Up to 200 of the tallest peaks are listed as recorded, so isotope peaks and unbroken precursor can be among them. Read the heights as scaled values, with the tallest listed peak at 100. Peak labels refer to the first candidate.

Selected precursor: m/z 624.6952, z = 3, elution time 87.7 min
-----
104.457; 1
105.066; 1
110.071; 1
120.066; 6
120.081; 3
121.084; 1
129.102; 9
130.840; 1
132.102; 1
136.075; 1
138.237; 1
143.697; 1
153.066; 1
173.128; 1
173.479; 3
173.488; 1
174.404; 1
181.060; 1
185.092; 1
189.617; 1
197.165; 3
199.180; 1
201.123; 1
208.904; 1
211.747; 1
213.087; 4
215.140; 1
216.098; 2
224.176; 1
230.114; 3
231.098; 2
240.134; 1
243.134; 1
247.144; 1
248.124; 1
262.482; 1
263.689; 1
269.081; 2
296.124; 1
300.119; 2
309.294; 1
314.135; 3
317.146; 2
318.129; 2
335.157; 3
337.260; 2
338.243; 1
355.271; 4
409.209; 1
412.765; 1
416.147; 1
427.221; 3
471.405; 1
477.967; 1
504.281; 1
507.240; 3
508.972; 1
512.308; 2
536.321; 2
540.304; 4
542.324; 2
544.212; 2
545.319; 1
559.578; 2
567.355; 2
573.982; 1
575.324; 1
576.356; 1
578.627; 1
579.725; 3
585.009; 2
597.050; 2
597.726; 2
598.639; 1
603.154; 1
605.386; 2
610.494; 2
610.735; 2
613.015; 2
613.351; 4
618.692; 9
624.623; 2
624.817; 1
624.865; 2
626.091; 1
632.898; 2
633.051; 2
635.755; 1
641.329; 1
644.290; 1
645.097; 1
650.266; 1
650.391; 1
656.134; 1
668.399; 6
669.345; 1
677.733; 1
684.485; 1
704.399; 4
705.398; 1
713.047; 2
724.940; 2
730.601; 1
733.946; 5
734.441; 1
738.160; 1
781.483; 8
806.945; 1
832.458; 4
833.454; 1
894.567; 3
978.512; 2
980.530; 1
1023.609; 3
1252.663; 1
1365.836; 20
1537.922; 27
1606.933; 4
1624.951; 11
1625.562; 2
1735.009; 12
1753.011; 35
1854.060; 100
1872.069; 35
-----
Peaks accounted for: 120.066 is y1 +T | 248.124 is y2 +Q | 335.157 is y3 +S | 507.240 is y5 +TA | 978.512 is y9 | 355.271 is b3 +KLL | 567.355 is b5 +PD | 668.399 is b6 +T | 781.483 is b7 +I | 894.567 is b8 +L | 1023.609 is b9 +E | 512.308 is b9²⁺ | 576.356 is b10²⁺ +K | 632.898 is b11²⁺ +L | 1365.836 is b12 +T | 733.946 is b13²⁺ +T | 1537.922 is b14 +A | 1624.951 is b15 +S | 1753.011 is b16 +Q | 230.114 is y2-H2O | 231.098 is y2-NH3 | 317.146 is y3-H2O | 318.129 is y3-NH3 | 806.945 is y15-H2O²⁺ | 224.176 is b2-H2O | 337.260 is b3-H2O | 338.243 is b3-NH3 | 650.391 is b6-H2O | 724.940 is b13-H2O²⁺ | 1606.933 is b15-H2O | 1735.009 is b16-H2O | 618.692 is p-H2O³⁺ | 1872.069 is p | 185.092 is int PD-CO | 213.087 is int PD | 215.140 is int TI | 216.098 is int SQ | 243.134 is int LE | 296.124 is int PDT-H2O | 314.135 is int PDT | 427.221 is int LPDT | 540.304 is int PDTIL | 669.345 is int PDTILE | 734.441 is b13²⁺ isotope
Assignment: KLLPDTILEKLTTASQT
Certainty: 0.99
Molecular formula: C83H146N20O28
Calculated monoisotopic mass: 1871.0615 Da
Error: +1.2 ppm
Intensity explained: 53%
Source protein: U3 small nucleolar RNA-associated protein NOL7 (NOL7, Q9UMY1)
Taxon: Homo sapiens

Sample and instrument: Derived from Homo sapiens. Digestion protocol: none (no protease). MS instrument: Orbitrap Fusion.